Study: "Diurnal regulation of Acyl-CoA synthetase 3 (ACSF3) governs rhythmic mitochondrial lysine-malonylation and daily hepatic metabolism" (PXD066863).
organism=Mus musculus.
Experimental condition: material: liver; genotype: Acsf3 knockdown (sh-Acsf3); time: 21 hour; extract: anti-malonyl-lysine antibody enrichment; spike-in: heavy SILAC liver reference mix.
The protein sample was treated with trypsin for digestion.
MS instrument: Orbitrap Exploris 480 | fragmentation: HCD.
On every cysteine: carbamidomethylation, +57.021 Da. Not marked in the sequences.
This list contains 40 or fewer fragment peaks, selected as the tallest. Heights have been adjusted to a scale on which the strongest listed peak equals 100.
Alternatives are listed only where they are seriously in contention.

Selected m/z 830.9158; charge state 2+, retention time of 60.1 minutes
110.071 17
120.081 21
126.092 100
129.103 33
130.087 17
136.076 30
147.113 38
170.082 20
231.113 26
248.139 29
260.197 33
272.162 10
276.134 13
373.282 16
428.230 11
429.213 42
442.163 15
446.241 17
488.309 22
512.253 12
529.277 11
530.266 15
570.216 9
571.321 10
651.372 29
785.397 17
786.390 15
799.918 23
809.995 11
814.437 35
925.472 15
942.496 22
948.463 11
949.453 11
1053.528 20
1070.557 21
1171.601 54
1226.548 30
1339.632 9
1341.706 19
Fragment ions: 120.081 [immonium F], 129.103 [y1-H2O], 130.087 [y1-NH3], 136.076 [immonium Y], 147.113 [y1], 248.139 [a2], 260.197 [y2], 276.134 [b2], 373.282 [y3], 442.163 [internal YYD], 488.309 [y4], 651.372 [y5], 814.437 [y6], 925.472 [y7-NH3], 942.496 [y7], 1053.528 [y8-NH3], 1070.557 [y8], 1171.601 [y9]
Rank 1: QFK(+86.00)TQQYYDILK (prob. 0.99)
Modifications: malonylation on K3; Molecular formula: C77H113N17O24; Theoretical neutral mass: 1659.8144 Da; Precursor error: +1.6 ppm; Bond coverage: 10 of 11; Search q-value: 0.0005; Protein's organism: Mus musculus